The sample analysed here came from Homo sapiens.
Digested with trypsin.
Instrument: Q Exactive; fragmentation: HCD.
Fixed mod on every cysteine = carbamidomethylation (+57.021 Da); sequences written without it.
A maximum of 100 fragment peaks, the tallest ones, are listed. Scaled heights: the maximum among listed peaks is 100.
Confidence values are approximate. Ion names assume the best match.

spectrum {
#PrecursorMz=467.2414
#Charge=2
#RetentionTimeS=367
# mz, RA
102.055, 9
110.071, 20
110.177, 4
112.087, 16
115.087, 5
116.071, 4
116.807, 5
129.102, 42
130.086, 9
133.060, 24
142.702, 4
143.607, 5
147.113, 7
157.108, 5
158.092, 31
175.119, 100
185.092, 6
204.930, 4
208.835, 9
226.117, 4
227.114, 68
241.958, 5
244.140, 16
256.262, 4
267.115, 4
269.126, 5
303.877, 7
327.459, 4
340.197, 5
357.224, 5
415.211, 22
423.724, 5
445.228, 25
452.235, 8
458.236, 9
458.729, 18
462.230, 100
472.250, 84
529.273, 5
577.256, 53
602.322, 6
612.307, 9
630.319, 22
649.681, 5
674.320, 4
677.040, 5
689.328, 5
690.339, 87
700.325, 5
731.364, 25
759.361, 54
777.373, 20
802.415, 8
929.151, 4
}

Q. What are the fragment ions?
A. 175.119 [y1], 462.230 [y4], 577.256 [y5], 690.339 [y6], 423.724 [y7++], 244.140 [b2], 357.224 [b3], 472.250 [b4], 529.273 [b5], 630.319 [b6], 759.361 [b7], 157.108 [y1-H2O], 158.092 [y1-NH3], 415.211 [y7-NH3++], 227.114 [b2-NH3], 340.197 [b3-NH3], 612.307 [b6-H2O], 602.322 [a6], 731.364 [a7], 458.236 [p-H2O++], 458.729 [p-NH3++], 102.055 [immonium E], 112.087 [immonium R-NH3]

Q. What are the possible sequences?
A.
1. SRLDGTER, probability 0.99

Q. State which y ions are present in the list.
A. y1, y4, y5, y6 and y7.

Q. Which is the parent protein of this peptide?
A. Prolow-density lipoprotein receptor-related protein 1 (LRP1, Q07954), residues 2036 to 2043.